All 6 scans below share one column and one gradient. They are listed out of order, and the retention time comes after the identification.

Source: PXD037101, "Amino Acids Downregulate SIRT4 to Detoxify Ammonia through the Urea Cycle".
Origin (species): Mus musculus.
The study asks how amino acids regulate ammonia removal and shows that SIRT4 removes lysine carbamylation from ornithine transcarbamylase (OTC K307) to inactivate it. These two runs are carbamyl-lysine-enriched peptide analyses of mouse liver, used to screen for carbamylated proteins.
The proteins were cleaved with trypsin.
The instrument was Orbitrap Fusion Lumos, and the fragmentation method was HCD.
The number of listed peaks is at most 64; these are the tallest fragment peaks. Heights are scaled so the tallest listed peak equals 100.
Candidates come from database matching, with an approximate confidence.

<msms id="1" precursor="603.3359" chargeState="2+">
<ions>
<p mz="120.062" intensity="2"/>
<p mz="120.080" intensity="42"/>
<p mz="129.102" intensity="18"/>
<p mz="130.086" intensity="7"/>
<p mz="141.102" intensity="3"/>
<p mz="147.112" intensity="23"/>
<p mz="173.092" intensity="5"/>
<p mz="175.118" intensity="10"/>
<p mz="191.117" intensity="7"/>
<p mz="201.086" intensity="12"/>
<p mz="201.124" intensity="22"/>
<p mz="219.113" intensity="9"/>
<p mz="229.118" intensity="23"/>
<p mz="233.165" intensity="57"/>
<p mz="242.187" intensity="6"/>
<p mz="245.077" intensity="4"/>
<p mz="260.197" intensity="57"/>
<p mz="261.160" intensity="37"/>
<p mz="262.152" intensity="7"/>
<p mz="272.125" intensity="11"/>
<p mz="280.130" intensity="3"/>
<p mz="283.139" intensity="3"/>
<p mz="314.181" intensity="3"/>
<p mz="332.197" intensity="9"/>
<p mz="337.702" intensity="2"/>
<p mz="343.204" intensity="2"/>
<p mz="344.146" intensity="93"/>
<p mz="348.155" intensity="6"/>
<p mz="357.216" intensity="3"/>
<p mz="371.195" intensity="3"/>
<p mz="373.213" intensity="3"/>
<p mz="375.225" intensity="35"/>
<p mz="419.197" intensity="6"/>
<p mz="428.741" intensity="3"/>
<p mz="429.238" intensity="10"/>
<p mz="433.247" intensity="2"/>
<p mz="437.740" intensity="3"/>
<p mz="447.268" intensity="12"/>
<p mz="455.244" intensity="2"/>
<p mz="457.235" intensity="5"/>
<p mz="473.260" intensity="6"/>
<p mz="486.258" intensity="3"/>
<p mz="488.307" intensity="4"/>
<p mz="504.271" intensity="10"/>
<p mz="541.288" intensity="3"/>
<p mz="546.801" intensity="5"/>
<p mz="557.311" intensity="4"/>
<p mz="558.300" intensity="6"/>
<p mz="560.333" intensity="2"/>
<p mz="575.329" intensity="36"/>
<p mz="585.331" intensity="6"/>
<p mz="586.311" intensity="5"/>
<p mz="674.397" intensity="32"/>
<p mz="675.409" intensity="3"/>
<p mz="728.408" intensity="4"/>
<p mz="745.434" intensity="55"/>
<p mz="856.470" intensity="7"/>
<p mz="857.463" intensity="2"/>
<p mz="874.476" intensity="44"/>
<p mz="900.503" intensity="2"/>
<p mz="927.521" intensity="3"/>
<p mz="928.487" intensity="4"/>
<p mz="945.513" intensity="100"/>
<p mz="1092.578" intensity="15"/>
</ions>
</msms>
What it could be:
#1 LFAEAVQK[+57.0215]SR (90%)
Matched peaks: imm F at 120.080, internal-AE-28 at 173.092, y1 at 175.118, internal-FA-28 at 191.117, internal-AE at 201.086, internal-FA at 219.113, a2 at 233.165, b2 at 261.160, y2 at 262.152, internal-AEA at 272.125, b3-18 at 314.181, b3 at 332.197, y5^2+ at 337.702, internal-FAE at 348.155, internal-AEAV at 371.195, internal-FAEA at 419.197, y7-18^2+ at 428.741, y7^2+ at 437.740, y3 at 447.268, y8^2+ at 473.260, y9^2+ at 546.801, y4-18 at 557.311, y4-17 at 558.300, y4 at 575.329, y5 at 674.397, y6-17 at 728.408, y6 at 745.434, y7-18 at 856.470, y7 at 874.476, y8-17 at 928.487, y8 at 945.513, y9 at 1092.578
RT (min): 22.1

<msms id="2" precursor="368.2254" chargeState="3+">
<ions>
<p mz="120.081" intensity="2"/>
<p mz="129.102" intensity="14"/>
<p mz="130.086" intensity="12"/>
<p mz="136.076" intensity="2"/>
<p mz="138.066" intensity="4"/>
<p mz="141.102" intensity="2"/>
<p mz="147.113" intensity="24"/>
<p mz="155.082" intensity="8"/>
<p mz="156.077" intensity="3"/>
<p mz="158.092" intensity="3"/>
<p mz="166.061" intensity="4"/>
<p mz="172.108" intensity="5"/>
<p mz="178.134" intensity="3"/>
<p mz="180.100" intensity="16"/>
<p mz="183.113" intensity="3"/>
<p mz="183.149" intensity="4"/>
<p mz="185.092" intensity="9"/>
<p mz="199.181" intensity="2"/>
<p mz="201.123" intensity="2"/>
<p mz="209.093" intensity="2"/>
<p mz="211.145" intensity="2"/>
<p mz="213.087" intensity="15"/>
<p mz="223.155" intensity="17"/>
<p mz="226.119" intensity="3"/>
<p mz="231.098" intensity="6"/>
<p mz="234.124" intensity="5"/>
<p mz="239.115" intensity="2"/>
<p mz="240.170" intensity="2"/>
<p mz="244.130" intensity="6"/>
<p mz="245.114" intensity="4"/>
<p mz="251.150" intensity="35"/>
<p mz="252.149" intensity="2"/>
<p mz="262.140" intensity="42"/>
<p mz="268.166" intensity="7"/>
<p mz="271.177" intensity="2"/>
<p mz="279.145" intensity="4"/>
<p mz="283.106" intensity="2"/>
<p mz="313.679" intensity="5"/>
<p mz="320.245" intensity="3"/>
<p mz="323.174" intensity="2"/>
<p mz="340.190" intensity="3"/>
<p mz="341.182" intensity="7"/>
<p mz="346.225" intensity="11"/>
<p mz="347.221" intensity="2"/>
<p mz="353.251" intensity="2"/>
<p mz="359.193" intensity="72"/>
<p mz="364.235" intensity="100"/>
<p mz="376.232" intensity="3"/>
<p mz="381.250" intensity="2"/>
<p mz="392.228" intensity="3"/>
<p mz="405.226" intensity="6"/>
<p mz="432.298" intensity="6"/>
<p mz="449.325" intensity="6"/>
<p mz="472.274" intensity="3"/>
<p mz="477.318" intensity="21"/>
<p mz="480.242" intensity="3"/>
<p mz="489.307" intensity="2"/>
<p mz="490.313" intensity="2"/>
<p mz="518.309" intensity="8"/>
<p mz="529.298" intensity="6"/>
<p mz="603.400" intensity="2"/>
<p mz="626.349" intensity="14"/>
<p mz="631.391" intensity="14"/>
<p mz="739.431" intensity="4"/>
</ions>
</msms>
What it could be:
#1 LLHIPGLPDK (95%)
#2 LHLIPGLPDK (5%)
Matched peaks, assuming the first: y1-18 at 129.102, y1-17 at 130.086, y1 at 147.113, internal-PG at 155.082, y3^2+ at 180.100, internal-IP-28 at 183.149, internal-PD-28 at 185.092, a2 at 199.181, internal-IP at 211.145, internal-PD at 213.087, internal-LH-28 at 223.155, y2-18 at 244.130, y2-17 at 245.114, internal-LH at 251.150, y2 at 262.140, internal-IPG at 268.166, y6^2+ at 313.679, y3-18 at 341.182, b3-18 at 346.225, y3 at 359.193, b3 at 364.235, internal-IPGL at 381.250, internal-HIPG at 405.226, a4 at 449.325, y4 at 472.274, b4 at 477.318, internal-PGLPD at 480.242, y5 at 529.298, a6 at 603.400, y6 at 626.349, b6 at 631.391, y7 at 739.431
RT (min): 38.4

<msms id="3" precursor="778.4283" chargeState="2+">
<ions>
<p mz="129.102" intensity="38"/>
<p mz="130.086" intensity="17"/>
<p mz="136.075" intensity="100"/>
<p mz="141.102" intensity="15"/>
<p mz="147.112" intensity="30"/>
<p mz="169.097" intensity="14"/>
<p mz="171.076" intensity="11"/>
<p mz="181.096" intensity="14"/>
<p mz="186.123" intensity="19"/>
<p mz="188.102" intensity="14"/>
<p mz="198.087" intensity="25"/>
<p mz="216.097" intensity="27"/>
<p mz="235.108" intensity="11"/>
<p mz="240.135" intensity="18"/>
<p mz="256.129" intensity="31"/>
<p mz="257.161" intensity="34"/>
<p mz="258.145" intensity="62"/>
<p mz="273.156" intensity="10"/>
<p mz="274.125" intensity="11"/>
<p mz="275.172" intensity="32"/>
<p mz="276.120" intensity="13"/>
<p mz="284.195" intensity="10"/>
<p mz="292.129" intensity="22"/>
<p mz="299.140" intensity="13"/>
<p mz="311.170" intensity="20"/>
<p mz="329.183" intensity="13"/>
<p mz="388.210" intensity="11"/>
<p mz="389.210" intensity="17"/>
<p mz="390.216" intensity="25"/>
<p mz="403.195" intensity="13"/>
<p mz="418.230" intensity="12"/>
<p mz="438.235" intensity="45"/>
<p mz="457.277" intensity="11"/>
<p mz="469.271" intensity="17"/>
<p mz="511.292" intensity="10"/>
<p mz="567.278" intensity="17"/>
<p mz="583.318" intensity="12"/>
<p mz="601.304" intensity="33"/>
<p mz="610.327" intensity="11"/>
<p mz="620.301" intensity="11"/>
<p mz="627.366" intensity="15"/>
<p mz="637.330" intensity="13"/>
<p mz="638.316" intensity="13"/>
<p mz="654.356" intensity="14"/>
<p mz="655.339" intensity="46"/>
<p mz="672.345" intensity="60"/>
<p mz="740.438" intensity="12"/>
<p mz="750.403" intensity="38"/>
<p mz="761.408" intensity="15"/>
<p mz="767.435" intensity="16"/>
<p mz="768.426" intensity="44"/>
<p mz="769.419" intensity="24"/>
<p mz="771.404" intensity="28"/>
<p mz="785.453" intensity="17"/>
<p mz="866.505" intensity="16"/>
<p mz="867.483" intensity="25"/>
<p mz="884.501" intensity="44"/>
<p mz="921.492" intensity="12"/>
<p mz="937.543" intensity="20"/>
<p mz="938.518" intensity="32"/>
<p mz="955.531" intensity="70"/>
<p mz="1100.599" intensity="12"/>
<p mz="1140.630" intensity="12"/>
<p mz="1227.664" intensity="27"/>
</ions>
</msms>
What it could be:
#1 QSISK[+57.0215]ALVAYYQK (90%)
Matched peaks: y1-18 at 129.102, y1-17 at 130.086, imm Y at 136.075, y1 at 147.112, a2 at 188.102, b2-18 at 198.087, b2 at 216.097, internal-AY at 235.108, y2-18 at 257.161, y2-17 at 258.145, internal-SK[+57.0215] at 273.156, y2 at 275.172, internal-ALV at 284.195, internal-YQ at 292.129, b3-18 at 311.170, b3 at 329.183, y3 at 438.235, internal-ISK[+57.0215]A at 457.277, b9-18^2+ at 469.271, b5-18 at 583.318, y4 at 601.304, b6-18 at 654.356, b6-17 at 655.339, y5 at 672.345, b7-18 at 767.435, b7-17 at 768.426, parent-18^2+ at 769.419, y6 at 771.404, b7 at 785.453, b8-18 at 866.505, b8-17 at 867.483, y7 at 884.501, b9-18 at 937.543, b9-17 at 938.518, y8 at 955.531, b10-18 at 1100.599, y9 at 1140.630, y10 at 1227.664
RT (min): 31.7

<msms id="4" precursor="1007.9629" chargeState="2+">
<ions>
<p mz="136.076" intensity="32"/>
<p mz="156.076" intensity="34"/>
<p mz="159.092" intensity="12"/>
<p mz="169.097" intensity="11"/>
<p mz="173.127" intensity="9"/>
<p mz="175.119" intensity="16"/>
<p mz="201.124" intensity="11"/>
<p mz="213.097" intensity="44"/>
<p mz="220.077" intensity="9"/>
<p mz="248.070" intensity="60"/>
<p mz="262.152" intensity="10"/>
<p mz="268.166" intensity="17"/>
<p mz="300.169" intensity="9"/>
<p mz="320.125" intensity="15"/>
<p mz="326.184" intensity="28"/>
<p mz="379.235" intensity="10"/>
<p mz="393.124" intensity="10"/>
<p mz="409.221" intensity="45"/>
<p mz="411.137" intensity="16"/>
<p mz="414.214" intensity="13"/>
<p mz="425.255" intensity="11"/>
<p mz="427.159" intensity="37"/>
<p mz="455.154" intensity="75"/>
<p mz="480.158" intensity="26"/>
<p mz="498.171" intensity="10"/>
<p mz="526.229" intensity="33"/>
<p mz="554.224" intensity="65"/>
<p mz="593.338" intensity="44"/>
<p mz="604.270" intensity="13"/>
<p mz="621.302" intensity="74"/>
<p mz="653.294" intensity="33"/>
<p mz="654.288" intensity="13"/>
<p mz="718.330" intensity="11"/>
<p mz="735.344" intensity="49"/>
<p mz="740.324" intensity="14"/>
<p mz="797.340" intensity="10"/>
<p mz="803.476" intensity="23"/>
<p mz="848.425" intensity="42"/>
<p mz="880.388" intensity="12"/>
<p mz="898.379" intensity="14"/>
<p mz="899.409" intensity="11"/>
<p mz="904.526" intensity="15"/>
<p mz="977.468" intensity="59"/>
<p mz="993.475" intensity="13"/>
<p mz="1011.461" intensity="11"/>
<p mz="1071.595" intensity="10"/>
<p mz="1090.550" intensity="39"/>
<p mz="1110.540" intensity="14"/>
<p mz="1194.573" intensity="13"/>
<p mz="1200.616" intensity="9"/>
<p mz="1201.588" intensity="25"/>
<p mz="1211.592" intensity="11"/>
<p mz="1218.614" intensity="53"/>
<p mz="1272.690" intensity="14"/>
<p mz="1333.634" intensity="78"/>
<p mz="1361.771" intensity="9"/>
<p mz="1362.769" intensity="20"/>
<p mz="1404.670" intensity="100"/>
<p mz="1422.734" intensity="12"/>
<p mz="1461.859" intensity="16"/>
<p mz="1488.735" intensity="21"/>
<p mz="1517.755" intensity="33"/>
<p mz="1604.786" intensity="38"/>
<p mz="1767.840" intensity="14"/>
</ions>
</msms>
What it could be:
#1 SC[+57.0215]YSLADQLELNPDFSR (99%)
Matched peaks: imm Y at 136.076, internal-SL-28 at 173.127, y1 at 175.119, internal-SL at 201.124, a2 at 220.077, b2 at 248.070, y2 at 262.152, b3-18 at 393.124, y3 at 409.221, b3 at 411.137, b4-18 at 480.158, b4 at 498.171, y5-17 at 604.270, y5 at 621.302, y6-17 at 718.330, y6 at 735.344, y7 at 848.425, y8 at 977.468, y9 at 1090.550, y10-18 at 1200.616, y10-17 at 1201.588, y10 at 1218.614, y11 at 1333.634, y12 at 1404.670, y13 at 1517.755, y14 at 1604.786, y15 at 1767.840
RT (min): 46.5

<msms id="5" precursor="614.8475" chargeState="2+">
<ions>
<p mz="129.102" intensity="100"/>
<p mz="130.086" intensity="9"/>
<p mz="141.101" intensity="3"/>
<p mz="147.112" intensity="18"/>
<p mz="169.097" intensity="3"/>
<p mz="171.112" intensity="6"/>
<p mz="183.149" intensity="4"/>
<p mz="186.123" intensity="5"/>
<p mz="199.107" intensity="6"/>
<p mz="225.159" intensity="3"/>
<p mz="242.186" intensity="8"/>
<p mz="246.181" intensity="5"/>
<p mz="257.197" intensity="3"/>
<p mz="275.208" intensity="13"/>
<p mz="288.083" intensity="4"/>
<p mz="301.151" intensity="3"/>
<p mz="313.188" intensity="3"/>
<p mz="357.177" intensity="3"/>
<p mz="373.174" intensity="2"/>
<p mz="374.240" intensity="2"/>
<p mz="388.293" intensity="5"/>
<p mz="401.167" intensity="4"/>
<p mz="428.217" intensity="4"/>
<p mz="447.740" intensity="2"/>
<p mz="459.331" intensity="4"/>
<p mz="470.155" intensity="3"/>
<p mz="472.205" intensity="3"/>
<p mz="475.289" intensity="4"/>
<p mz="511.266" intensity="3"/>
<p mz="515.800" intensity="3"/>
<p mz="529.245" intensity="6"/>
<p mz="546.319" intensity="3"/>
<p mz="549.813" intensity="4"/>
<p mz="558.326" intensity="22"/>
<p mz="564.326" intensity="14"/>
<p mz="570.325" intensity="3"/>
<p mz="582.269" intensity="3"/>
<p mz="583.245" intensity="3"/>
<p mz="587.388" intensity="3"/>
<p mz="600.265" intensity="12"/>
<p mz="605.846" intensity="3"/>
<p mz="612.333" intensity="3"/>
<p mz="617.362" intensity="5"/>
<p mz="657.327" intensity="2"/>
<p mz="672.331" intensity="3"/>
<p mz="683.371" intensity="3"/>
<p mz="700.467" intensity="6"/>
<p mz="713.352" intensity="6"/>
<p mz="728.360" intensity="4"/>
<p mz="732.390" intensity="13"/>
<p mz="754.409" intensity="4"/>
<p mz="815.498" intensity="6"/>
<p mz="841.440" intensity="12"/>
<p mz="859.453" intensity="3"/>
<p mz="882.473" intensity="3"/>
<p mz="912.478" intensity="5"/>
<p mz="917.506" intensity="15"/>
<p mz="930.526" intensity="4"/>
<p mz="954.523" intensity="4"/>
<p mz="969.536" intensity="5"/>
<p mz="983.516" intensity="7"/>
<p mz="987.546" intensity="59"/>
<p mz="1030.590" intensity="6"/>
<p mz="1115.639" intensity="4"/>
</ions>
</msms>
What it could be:
#1 TPIK[+57.0215]DAATGAVK (90%)
Matched peaks: y1-18 at 129.102, y1-17 at 130.086, y1 at 147.112, a2 at 171.112, b2 at 199.107, y2 at 246.181, internal-AATG at 301.151, y4 at 374.240, b9-18^2+ at 447.740, y5 at 475.289, y10^2+ at 515.800, y6 at 546.319, y11^2+ at 564.326, parent-18^2+ at 605.846, b5 at 612.333, y7 at 617.362, b6 at 683.371, y8 at 732.390, b7 at 754.409, b9 at 912.478, y9 at 917.506, b10 at 983.516, y10 at 1030.590
RT (min): 19.2

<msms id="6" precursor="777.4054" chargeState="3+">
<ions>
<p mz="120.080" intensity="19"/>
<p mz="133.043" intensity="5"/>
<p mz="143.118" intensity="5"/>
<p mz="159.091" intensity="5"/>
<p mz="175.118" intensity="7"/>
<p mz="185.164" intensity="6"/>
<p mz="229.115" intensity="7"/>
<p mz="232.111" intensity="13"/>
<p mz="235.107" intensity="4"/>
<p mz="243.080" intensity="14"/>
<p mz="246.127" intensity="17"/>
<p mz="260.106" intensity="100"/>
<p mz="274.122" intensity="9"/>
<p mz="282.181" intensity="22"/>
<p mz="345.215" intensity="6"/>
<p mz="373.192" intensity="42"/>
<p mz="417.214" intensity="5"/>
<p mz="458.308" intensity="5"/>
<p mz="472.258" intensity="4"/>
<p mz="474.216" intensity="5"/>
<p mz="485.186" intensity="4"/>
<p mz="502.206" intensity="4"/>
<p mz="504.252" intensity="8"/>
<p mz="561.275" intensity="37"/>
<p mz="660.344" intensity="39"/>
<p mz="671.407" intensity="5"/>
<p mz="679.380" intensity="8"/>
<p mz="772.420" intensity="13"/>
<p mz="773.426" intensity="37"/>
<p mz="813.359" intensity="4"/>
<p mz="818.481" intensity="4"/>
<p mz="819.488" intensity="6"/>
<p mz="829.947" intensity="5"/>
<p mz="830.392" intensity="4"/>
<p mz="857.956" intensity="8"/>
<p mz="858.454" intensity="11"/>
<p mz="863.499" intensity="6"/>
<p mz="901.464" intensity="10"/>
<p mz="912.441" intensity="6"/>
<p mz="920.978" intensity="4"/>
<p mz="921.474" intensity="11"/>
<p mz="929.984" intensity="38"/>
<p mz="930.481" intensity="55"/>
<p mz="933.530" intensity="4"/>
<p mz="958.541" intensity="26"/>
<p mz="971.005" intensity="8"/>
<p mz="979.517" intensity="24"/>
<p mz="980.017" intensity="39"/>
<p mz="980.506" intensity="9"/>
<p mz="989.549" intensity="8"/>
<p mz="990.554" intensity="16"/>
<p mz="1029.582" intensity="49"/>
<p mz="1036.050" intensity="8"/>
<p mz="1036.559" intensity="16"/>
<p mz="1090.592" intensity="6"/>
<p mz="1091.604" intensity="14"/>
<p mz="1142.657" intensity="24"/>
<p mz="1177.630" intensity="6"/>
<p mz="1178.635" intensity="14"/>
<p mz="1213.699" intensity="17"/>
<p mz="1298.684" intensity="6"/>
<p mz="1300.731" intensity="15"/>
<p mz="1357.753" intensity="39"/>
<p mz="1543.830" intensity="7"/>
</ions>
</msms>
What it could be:
#1 VC[+57.0215]IVGSGNWGSAIAK[+57.0215]IVGSNAGR (90%)
Matched peaks: imm C(cam) at 133.043, imm W at 159.091, y1 at 175.118, a2 at 232.111, internal-C[+57.0215]I-28 at 246.127, b2 at 260.106, internal-C[+57.0215]I at 274.122, b3 at 373.192, y4 at 417.214, b4 at 472.258, y5 at 504.252, y6 at 561.275, y7 at 660.344, y14^2+ at 679.380, y15^2+ at 772.420, y8 at 773.426, y17^2+ at 857.956, y17^2+ iso1 at 858.454, y18^2+ at 901.464, y19-18^2+ at 920.978, y19-17^2+ at 921.474, y19^2+ at 929.984, y19^2+ iso1 at 930.481, y9 at 958.541, y20-17^2+ at 971.005, y20^2+ at 979.517, y20^2+ iso1 at 980.017, y10 at 1029.582, y21^2+ at 1036.050, y21^2+ iso1 at 1036.559, y11 at 1142.657, y12 at 1213.699, y13 at 1300.731, y14 at 1357.753, y15 at 1543.830
RT (min): 50.1